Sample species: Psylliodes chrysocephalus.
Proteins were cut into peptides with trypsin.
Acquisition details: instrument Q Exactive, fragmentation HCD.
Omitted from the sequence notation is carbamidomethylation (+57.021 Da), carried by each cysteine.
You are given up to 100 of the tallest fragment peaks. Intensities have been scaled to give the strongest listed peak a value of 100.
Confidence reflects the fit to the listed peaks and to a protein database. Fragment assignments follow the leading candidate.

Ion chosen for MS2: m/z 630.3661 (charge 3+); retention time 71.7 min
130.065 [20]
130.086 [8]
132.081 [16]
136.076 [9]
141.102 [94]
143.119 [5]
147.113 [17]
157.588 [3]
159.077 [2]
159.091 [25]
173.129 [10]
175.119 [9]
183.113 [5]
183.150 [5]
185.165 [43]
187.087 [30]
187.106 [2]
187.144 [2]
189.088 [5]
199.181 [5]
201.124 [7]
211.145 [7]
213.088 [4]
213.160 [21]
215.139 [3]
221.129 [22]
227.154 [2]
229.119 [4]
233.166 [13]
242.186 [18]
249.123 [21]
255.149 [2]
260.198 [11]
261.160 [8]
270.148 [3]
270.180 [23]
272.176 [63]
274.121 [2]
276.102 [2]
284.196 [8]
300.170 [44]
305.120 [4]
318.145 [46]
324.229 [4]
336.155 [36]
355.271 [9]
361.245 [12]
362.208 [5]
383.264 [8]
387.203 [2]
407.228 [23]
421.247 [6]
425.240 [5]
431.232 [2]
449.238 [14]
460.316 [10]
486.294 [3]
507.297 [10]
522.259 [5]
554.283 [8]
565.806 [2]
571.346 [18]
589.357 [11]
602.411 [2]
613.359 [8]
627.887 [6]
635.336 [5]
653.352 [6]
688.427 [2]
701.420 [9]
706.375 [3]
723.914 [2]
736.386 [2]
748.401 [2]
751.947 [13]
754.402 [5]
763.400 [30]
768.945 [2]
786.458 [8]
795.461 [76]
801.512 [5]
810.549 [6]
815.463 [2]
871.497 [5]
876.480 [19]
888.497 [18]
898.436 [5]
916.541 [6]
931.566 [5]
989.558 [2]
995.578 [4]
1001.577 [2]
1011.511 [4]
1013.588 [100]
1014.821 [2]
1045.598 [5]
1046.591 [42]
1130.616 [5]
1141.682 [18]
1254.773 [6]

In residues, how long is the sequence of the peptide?
It contains 16 residues.

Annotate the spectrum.
130.086 = y1-NH3, 147.113 = y1, 159.091 = immonium W, 242.186 = y2-H2O, 260.198 = y2, 272.176 = a2, 300.170 = b2, 318.145 = int(STF-H2O), 336.155 = int(STF), 361.245 = y3, 362.208 = int(TFL), 387.203 = b3, 425.240 = int(PDLV), 449.238 = int(STFL), 460.316 = y4, 507.297 = y9^2, 554.283 = int(PDLVE), 571.346 = y10^2, 589.357 = y5, 627.887 = y11^2, 653.352 = int(PDLVEV), 688.427 = y6, 701.420 = y12^2, 748.401 = b6, 751.947 = y13^2, 786.458 = y14-H2O^2, 795.461 = y14^2, 801.512 = y7, 888.497 = y15^2, 916.541 = y8, 995.578 = y9-H2O, 1013.588 = y9, 1141.682 = y10, 1254.773 = y11

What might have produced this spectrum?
{"LWSTFLKPDLVEVTLK": "99%"}

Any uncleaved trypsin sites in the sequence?
No missed cleavages.

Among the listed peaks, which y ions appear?
y1, y2, y3, y4, y5, y6, y7, y8, y9, y10, y11, y12, y13, y14 and y15.

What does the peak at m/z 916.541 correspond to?
The ion observed at m/z 916.541 is y8. It represents the last 8 residues (DLVEVTLK), charge 1+.

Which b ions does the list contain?
b2, b3 and b6.